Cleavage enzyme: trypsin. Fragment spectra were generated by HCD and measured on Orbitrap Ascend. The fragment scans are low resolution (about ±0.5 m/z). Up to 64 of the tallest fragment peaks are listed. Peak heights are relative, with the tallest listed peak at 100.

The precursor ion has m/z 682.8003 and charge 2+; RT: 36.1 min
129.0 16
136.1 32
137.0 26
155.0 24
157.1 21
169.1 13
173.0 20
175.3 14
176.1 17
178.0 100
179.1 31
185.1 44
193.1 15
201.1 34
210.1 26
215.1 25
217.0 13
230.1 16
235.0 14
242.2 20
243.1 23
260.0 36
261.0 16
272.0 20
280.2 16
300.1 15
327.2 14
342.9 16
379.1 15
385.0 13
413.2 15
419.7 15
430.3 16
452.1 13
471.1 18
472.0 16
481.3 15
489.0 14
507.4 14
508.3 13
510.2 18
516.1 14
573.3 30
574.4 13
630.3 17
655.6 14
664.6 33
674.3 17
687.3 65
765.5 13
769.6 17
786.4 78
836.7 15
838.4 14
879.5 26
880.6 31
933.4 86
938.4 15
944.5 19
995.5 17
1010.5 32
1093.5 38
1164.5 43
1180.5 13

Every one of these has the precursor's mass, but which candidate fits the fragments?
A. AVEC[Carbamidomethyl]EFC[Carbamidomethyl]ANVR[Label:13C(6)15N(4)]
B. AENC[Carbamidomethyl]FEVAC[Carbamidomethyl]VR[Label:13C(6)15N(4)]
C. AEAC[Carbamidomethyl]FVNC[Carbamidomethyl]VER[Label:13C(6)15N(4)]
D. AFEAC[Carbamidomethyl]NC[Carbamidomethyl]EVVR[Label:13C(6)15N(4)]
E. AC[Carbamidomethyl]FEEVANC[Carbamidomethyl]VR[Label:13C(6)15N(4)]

The answer is AEAC[Carbamidomethyl]FVNC[Carbamidomethyl]VER[Label:13C(6)15N(4)], option C.

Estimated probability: 0.99
Peak annotations: 173.0 a2, 185.1 y1, 201.1 b2, 272.0 b3, 413.2 y3, 573.3 y4, 574.4 y4+i, 687.3 y5, 786.4 y6, 933.4 y7, 1093.5 y8, 1164.5 y9, 1180.5 b10